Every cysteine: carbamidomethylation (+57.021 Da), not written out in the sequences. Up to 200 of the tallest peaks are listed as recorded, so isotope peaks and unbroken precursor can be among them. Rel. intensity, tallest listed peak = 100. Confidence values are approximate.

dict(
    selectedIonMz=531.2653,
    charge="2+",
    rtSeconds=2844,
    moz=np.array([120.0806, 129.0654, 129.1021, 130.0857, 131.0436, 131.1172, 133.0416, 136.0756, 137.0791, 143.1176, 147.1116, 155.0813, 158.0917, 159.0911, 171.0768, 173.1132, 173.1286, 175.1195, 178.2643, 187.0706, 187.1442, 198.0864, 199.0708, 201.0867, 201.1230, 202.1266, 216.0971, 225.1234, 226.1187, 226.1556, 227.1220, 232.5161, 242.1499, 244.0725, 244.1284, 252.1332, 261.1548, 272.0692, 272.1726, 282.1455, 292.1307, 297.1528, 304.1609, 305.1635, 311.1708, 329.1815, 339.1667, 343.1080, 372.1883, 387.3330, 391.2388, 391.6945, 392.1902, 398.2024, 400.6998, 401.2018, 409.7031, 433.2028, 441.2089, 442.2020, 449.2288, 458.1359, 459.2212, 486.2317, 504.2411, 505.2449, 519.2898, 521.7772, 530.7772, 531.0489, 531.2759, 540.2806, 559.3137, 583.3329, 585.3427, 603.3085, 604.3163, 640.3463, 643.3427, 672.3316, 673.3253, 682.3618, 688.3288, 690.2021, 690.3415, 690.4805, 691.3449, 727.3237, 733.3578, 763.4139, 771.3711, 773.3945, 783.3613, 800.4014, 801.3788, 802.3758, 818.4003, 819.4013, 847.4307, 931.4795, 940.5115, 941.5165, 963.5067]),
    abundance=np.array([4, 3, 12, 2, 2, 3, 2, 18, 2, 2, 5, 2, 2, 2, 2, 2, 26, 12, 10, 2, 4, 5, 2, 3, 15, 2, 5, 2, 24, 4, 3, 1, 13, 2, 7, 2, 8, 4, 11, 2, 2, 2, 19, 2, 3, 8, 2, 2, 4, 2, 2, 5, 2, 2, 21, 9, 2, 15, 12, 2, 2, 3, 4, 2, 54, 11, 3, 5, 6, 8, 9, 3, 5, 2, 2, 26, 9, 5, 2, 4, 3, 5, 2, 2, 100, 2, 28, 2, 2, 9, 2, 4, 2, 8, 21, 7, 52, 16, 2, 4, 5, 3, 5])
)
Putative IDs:
1. [Carbamyl]-SLQSVAEER | high, 90%
Mods: carbamylation on the N-terminus | Calculated mass: 1060.5149 Da | Mass error: +1.1 ppm | Protein match: Large ribosomal subunit protein eL15 (Rpl15, Q9CZM2) | Location: 97-105 | Protein's organism: Mus musculus | Measured neutral mass: 1060.516 Da | Order not fixed by the main ion series: none
Ion assignments:
| m/z | ion |
|---|---|
| 131.0436 | b1 |
| 158.0917 | y1-NH3 |
| 175.1195 | y1 |
| 198.0864 | int. QS-H2O |
| 201.0867 | int. AE |
| 216.0971 | int. QS |
| 226.1187 | b2-H2O |
| 227.1220 | b2-H2O M+1 |
| 242.1499 | int. LQ |
| 244.1284 | b2 |
| 304.1609 | y2 |
| 305.1635 | y2 M+1 |
| 311.1708 | int. LQS-H2O |
| 329.1815 | int. LQS |
| 372.1883 | b3 |
| 400.6998 | y7-H2O^2 |
| 401.2018 | y7-H2O^2 M+1 |
| 409.7031 | y7^2 |
| 433.2028 | y3 |
| 441.2089 | b4-H2O |
| 459.2212 | b4 |
| 486.2317 | y4-H2O |
| 504.2411 | y4 |
| 505.2449 | y4 M+1 |
| 540.2806 | b5-H2O |
| 603.3085 | y5 |
| 604.3163 | y5 M+1 |
| 672.3316 | y6-H2O |
| 690.3415 | y6 |
| 691.3449 | y6 M+1 |
| 801.3788 | y7-NH3 |
| 802.3758 | y7-NH3 M+1 |
| 818.4003 | y7 |
| 819.4013 | y7 M+1 |
| 931.4795 | y8 |

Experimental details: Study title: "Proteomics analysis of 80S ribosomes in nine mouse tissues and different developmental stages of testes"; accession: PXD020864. Sample from Mus musculus. Experimental condition: material: kidney; time: adult; extract: 80S ribosome (monosome) proteins. Proteins were subjected to digestion with trypsin. Fragmentation by HCD; spectra measured on Orbitrap Fusion Lumos.